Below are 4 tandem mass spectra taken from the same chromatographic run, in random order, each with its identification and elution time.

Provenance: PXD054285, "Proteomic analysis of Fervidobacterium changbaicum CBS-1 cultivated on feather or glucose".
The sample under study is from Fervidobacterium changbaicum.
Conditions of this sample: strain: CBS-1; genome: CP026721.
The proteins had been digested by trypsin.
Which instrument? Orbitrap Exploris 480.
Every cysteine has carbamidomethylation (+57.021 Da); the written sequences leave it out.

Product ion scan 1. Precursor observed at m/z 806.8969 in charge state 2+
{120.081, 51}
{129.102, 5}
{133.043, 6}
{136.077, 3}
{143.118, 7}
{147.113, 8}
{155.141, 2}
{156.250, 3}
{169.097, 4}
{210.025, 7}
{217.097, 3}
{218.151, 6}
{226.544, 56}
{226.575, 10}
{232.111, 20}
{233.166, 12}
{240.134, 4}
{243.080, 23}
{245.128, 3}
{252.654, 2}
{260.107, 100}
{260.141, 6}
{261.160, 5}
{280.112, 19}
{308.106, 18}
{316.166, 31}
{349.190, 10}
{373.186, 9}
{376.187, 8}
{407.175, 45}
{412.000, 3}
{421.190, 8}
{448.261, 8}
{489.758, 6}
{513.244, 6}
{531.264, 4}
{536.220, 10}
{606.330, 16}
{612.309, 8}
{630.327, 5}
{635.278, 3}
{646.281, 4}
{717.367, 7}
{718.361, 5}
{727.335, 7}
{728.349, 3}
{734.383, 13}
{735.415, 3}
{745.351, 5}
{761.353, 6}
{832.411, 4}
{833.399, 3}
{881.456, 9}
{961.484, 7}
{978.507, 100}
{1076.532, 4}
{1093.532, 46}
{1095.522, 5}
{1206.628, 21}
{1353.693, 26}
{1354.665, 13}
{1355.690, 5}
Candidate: VCFIDPFQGTVMAK [almost certain]
Fragment ions:
y1	147.113
y2	218.151
y3	349.190
y4	448.261
y6	606.330
y7	734.383
y8	881.456
y9	978.507
y9++	489.758
y10	1093.532
y11	1206.628
y12	1353.693
b2	260.107
b3	407.175
b5	635.278
y1-H2O	129.102
y7-NH3	717.367
y9-NH3	961.484
a2	232.111
FI-CO internal	233.166
PF internal	245.128
FI internal	261.160
CF-CO internal	280.112
CF internal	308.106
PFQ internal	373.186
FID internal	376.187
CFI internal	421.190
CFID internal	536.220
PFQGTV internal	630.327
imm. F	120.081
imm. C(cam)	133.043
Elution time: 89.2 minutes

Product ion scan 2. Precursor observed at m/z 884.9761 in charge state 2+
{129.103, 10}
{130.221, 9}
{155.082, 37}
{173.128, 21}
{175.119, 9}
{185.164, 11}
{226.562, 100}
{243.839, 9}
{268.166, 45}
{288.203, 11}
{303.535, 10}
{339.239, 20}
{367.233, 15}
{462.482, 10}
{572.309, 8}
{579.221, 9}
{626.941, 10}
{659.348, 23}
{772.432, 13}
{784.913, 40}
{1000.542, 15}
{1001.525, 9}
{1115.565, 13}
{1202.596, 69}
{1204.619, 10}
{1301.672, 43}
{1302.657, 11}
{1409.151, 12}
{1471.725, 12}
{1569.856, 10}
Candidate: SIPGLVSDDLINQELR [almost certain]
Fragment ions:
y1	175.119
y2	288.203
y5	659.348
y6	772.432
y8	1000.542
y9	1115.565
y10	1202.596
y11	1301.672
y14++	784.913
a2	173.128
PG internal	155.082
IPG internal	268.166
PGLV internal	367.233
Elution time: 86.5 minutes

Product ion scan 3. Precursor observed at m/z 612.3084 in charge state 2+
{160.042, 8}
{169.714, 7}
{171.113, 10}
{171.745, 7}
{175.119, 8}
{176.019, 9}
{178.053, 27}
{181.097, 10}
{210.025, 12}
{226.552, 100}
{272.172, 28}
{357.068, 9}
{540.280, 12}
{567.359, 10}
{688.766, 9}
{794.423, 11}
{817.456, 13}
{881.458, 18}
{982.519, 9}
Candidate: SGPTSYM[Oxidation]LVPR [almost certain]
Fragment ions:
y1	175.119
y2	272.172
y6	794.423
y7	881.458
y9++	540.280
y5-CH4SO	567.359
y7-CH4SO	817.456
Elution time: 45.5 minutes

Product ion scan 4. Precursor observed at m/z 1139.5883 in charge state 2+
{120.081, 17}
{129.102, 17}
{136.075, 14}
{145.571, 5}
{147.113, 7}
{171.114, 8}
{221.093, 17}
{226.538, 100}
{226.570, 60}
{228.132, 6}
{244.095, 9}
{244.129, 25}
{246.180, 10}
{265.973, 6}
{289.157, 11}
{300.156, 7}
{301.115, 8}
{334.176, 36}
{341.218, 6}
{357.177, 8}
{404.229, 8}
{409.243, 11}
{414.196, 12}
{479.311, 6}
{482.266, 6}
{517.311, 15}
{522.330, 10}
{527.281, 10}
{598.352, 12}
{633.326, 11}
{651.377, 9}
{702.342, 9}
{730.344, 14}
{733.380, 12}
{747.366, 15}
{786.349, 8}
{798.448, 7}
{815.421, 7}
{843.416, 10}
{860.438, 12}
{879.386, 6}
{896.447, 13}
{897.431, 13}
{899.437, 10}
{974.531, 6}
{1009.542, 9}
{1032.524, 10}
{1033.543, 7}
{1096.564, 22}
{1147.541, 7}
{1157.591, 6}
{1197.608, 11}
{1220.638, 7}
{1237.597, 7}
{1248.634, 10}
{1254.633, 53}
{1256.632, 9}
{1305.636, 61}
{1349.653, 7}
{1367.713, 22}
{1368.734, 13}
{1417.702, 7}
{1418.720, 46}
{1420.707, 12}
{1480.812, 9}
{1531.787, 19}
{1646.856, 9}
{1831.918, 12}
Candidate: YGLLGENILGTDFSFELYVK [almost certain]
Fragment ions:
y1	147.113
y2	246.180
y3	409.243
y4	522.330
y5	651.377
y6	798.448
y8	1032.524
y10	1248.634
y11	1305.636
y12	1418.720
y13	1531.787
y16	1831.918
b2	221.093
b3	334.176
b6	633.326
b7	747.366
b8	860.438
y1-H2O	129.102
b7-NH3	730.344
b8-NH3	843.416
LGE internal	300.156
GEN internal	301.115
NIL internal	341.218
ENI internal	357.177
LGEN internal	414.196
imm. F	120.081
imm. Y	136.075
Elution time: 99.5 minutes